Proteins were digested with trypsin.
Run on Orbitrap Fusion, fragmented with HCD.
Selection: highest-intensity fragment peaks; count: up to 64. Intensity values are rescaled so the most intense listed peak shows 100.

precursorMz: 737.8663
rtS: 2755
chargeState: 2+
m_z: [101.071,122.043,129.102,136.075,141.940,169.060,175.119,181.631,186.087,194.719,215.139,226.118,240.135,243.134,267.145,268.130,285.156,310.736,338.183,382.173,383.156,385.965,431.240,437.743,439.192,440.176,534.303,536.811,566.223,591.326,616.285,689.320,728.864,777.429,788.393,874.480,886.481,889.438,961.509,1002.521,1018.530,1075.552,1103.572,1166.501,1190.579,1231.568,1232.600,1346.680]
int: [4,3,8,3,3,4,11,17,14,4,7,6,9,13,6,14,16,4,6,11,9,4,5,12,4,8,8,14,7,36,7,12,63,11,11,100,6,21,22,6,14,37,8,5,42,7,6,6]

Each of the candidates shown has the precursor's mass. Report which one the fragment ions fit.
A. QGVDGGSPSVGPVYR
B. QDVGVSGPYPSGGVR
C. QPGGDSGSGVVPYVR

The answer is A. b and y ions matched: 14 for A, 4 for B and 4 for C.

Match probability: 0.99
Peaks accounted for:
y1	175.119
y2	338.183
y4	534.303
y5	591.326
y7	777.429
y8	874.480
y8++	437.743
y9	961.509
y10	1018.530
y11	1075.552
y12	1190.579
y14	1346.680
b2	186.087
b3	285.156
b2-NH3	169.060
b3-H2O	267.145
b3-NH3	268.130
b4-H2O	382.173
b4-NH3	383.156
b5-H2O	439.192
b5-NH3	440.176
a1	101.071
prec-H2O++	728.864
imm. Y	136.075